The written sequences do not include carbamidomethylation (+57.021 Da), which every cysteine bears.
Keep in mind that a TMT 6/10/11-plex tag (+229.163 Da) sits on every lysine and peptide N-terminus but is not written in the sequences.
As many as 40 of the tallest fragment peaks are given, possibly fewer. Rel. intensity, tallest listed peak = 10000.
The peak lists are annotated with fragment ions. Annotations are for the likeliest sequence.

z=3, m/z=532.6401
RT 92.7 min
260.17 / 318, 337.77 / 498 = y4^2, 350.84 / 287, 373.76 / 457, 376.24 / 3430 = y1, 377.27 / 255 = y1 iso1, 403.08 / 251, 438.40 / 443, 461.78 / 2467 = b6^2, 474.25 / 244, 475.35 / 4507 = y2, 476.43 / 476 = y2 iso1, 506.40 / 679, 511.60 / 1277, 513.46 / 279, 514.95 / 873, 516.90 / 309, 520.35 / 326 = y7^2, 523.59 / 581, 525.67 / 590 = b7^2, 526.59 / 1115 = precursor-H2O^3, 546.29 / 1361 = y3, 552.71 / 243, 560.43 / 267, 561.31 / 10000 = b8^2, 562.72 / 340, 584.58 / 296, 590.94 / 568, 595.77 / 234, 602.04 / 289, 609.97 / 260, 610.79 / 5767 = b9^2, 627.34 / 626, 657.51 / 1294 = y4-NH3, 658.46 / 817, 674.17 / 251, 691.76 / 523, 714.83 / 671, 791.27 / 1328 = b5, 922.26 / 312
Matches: {"VMPAYMQAVK": "99%"}
Modifications: only the fixed ones
Formula: C67[13C]8H124N14[15N]2O17S2
Backbone bonds with an ion: 6 of 9
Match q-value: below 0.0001
Protein: Importin-4 (Ipo4, Q8VI75)
Residues: 753-762
Species: Mus musculus
Order taken from the database: V1-P3, A4-Y5

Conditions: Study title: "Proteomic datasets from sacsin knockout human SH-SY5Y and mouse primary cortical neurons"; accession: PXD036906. Source species: Mus musculus. Protease used: trypsin. Precursor fragmentation: CID. Fragment tolerance: 0.5 m/z.